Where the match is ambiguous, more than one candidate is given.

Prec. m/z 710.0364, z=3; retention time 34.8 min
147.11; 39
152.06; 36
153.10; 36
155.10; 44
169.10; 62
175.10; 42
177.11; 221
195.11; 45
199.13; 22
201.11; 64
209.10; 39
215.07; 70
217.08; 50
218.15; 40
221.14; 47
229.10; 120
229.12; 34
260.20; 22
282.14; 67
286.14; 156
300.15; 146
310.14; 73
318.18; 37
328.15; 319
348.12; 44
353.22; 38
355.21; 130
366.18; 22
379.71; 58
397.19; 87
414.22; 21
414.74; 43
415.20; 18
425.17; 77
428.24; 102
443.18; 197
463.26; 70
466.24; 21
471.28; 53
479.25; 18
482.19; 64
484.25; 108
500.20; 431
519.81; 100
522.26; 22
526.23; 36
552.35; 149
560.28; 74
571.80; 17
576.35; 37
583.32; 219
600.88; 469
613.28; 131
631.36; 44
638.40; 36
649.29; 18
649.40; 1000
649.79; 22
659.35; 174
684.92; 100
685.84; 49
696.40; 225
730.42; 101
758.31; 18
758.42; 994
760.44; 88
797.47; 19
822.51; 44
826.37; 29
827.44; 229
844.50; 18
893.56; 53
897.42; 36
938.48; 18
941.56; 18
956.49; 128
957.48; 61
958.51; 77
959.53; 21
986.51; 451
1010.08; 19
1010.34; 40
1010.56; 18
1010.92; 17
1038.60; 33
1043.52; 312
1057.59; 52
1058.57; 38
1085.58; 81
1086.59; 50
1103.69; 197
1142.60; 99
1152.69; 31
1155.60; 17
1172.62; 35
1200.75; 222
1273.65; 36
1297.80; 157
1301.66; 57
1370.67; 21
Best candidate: (fo)-VFREVVPMVSEMIVEHAK 0.75 / anything else 0.25
Observed mass: 2127.087 Da
Ion assignments: y1 = 147.11; y2 = 218.15; internal SEM = 348.12; y3 = 355.21; internal VEH = 366.18; b6^2+ = 379.71; y7^2+ = 414.22; internal PMVS = 415.20; b7^2+ = 428.24; y4-H2O = 466.24; y4 = 484.25; y9^2+ = 522.26; b4 = 560.28; y10^2+ = 571.80; y5 = 583.32; a5 = 631.36; b5 = 659.35; y12^2+ = 685.84; y6 = 696.40; a6 = 730.42; b6 = 758.42; y7 = 827.44; y8-H2O = 938.48; y8 = 956.49; b8 = 986.51; y9 = 1043.52; a9 = 1057.59; b9 = 1085.58; y10 = 1142.60; b10 = 1172.62; b11 = 1301.66; y12 = 1370.67

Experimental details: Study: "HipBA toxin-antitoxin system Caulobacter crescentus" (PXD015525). Species sampled: Caulobacter vibrioides NA1000. Experimental condition: strain: NA1000; material: cells; genotype: wild type; time: exponential phase; medium: PYE; extract: SCX fraction, IMAC phosphopeptide enrichment. Digestion was done with trypsin. The instrument in this experiment was Q Exactive; ions were fragmented by HCD.